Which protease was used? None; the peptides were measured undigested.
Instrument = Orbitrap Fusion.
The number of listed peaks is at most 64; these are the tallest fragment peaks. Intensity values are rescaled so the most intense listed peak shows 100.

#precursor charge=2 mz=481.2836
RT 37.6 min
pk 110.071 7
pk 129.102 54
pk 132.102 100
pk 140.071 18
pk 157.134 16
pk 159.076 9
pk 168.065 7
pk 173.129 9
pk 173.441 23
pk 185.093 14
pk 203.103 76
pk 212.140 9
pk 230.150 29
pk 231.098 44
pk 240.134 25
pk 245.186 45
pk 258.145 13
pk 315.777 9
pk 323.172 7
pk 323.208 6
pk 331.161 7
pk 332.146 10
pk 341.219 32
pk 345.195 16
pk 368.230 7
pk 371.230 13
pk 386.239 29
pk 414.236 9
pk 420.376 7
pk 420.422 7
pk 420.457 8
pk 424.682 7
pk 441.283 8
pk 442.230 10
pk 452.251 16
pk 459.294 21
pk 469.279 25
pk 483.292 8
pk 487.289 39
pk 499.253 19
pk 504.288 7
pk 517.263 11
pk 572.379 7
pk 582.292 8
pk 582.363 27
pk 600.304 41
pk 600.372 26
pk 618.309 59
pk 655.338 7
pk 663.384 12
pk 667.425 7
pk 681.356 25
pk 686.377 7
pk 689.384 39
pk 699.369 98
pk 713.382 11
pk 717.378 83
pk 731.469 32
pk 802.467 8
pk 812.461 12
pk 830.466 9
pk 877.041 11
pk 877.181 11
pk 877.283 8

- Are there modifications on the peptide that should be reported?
  No.

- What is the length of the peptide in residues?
  It has 9 residues.

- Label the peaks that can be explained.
  m/z 132.102: y1
m/z 699.369: b7-H2O
m/z 717.378: b7
m/z 203.103: a2
m/z 618.309: b6
m/z 245.186: y2
m/z 231.098: b2
m/z 600.304: b6-H2O
m/z 689.384: a7
m/z 731.469: y7
m/z 386.239: int KGTV
m/z 230.150: int TK
m/z 240.134: int GTV-H2O
m/z 499.253: b5-H2O
m/z 258.145: int GTV
m/z 371.230: int GTVL
m/z 517.263: b5
m/z 442.230: b4-H2O
m/z 332.146: b3
m/z 830.466: b8
m/z 212.140: int TK-H2O
m/z 159.076: int GT
m/z 802.467: a8

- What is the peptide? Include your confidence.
  TETKGTVLI, very strong